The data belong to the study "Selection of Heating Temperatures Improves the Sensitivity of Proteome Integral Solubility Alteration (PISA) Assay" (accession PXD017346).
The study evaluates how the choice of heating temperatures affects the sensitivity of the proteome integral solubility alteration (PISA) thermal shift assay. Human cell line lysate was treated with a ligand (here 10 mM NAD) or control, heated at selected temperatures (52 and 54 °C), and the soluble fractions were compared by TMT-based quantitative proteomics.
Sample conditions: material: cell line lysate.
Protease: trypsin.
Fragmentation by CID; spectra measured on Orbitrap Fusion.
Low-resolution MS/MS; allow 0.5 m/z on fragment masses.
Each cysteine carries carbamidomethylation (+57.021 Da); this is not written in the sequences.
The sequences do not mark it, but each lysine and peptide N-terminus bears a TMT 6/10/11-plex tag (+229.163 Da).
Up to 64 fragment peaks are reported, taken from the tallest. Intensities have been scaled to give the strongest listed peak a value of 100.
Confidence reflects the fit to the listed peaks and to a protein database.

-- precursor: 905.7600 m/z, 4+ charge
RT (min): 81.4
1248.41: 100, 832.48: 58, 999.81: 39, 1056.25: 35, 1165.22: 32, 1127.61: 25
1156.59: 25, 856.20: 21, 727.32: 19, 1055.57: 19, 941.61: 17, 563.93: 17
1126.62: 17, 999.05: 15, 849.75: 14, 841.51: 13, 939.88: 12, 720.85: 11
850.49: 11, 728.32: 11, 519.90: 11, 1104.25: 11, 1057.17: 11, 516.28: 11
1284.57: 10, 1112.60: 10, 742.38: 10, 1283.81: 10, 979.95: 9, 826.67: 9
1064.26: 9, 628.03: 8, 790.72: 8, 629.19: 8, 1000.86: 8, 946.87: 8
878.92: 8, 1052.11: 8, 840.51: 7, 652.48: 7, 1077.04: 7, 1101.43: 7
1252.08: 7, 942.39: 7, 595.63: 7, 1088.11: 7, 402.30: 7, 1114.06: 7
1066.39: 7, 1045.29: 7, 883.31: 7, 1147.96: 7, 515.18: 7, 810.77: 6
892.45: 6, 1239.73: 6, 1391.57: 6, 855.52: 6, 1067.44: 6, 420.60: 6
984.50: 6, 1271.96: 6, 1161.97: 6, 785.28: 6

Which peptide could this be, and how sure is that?
#1 GDIPDLSQAPSSLLDALEQHLASLEGKK (99%)

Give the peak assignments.
790.72 = y3, 652.48 = y8++, 785.28 = y10++, 849.75 = y11++, 941.61 = y13++, 999.05 = y14++, 1112.60 = y16++, 832.48 = y19+++, 856.20 = y20+++, 402.30 = b2, 515.18 = b3, 727.32 = b5, 840.51 = b6, 1055.57 = b8, 1126.62 = b9, 563.93 = b9++, 728.32 = b5 iso1

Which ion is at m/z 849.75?
m/z 849.75 is assigned as y11++, that is, the last 11 residues (EQHLASLEGKK), charge 2+.

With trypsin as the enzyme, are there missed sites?
1: after K27.